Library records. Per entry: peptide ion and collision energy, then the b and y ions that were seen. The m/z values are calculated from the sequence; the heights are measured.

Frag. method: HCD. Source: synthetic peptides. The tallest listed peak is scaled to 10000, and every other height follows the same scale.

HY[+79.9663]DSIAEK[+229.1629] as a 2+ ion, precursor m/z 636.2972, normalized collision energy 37
376.276 8101 (y(1))
381.096 10000 (b(2))
496.123 3701 (b(3))
505.318 5200 (y(2))
576.355 9902 (y(3))
689.440 3000 (y(4))
776.472 4600 (y(5))
891.498 7002 (y(6))
1134.528 5898 (y(7))

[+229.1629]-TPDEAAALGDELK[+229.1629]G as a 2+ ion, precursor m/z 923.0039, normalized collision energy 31
331.218 10000 (b(1))
433.297 2100 (y(2))
543.298 5898 (b(3))
546.381 1200 (y(3))
672.340 2500 (b(4))
675.424 5298 (y(4))
743.377 1300 (b(5))
757.899 1300 (y(13)++)
814.414 2400 (b(6))
847.472 4299 (y(6))
885.488 8101 (b(13)++)
960.556 2000 (y(7))
998.536 1801 (b(8))
1031.593 1801 (y(8))
1055.557 800 (b(9))
1102.631 1801 (y(9))
1170.584 2200 (b(10))
1173.668 1899 (y(10))
1299.627 900 (b(11))
1302.710 3601 (y(11))
1412.711 800 (b(12))
1514.790 6802 (y(13))

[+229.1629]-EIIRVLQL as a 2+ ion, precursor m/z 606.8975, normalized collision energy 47
132.102 909 (y(1))
260.160 795 (y(2))
359.213 6021 (b(1))
371.245 3977 (b(4)++)
420.779 454 (b(5)++)
472.297 10000 (b(2))
477.321 227 (b(6)++)
541.350 341 (b(7)++)
585.381 3865 (b(3))
628.414 795 (y(5))
741.498 1932 (y(6))
854.582 1364 (y(7))

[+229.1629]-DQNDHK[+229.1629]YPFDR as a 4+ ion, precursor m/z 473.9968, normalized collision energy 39
175.119 10000 (y(1))
267.637 600 (y(4)++)
290.146 400 (y(2))
345.197 4099 (b(1))
397.887 400 (y(7)+++)
399.552 1801 (b(6)+++)
420.196 2200 (b(5)++)
437.214 800 (y(3))
453.907 600 (b(7)+++)
473.256 1801 (b(2))
527.798 3301 (y(6)++)
534.267 6299 (y(4))
587.299 1300 (b(3))
596.327 1600 (y(7)++)
598.825 600 (b(6)++)
653.841 300 (y(8)++)
697.330 2500 (y(5))
702.326 5400 (b(4))
710.862 300 (y(9)++)

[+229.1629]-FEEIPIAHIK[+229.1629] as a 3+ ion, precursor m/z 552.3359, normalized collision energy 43
313.713 2100 (y(3)++)
349.232 700 (y(4)++)
376.276 7900 (y(1))
377.239 800 (b(1))
454.300 300 (y(6)++)
489.360 6802 (y(2))
506.281 2700 (b(2))
626.419 1899 (y(3))
635.324 10000 (b(3))
697.456 1400 (y(4))
748.408 5801 (b(4))
810.540 200 (y(5))
845.461 600 (b(5))
907.593 300 (y(6))
958.545 500 (b(6))
1029.582 300 (b(7))

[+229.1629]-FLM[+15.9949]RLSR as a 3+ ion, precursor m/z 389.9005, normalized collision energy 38
175.119 3899 (y(1))
188.121 100 (y(3)++)
262.151 3799 (y(2))
266.172 1200 (y(4)++)
375.235 5200 (y(3))
377.239 10000 (b(1))
397.233 200 (b(4)++)
490.323 4299 (b(2))
497.291 400 (b(6)++)
791.456 300 (y(6))
793.459 200 (b(4))

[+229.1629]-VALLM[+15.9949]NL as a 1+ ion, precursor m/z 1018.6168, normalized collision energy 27
329.239 3401 (b(1))
393.180 700 (y(3))
400.276 4800 (b(2))
506.264 200 (y(4))
513.360 8198 (b(3))
626.444 10000 (b(4))
690.385 700 (y(6))
773.479 3799 (b(5))
887.522 2700 (b(6))

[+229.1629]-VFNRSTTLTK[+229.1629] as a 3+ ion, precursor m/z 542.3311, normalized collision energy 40
329.239 5000 (b(1))
346.231 100 (y(4)++)
373.729 2100 (b(4)++)
376.276 6299 (y(1))
417.245 300 (b(5)++)
467.769 300 (b(6)++)
476.307 3401 (b(2))
477.323 10000 (y(2))
518.293 900 (b(7)++)
574.835 700 (b(8)++)
575.343 800 (y(8)++)
590.407 3301 (y(3))
625.359 800 (b(9)++)
648.877 2100 (y(9)++)
691.455 3201 (y(4))
746.451 200 (b(4))
792.503 1600 (y(5))
879.535 2400 (y(6))
1035.578 300 (b(7))
1148.662 200 (b(8))
1149.679 200 (y(8))
1249.710 400 (b(9))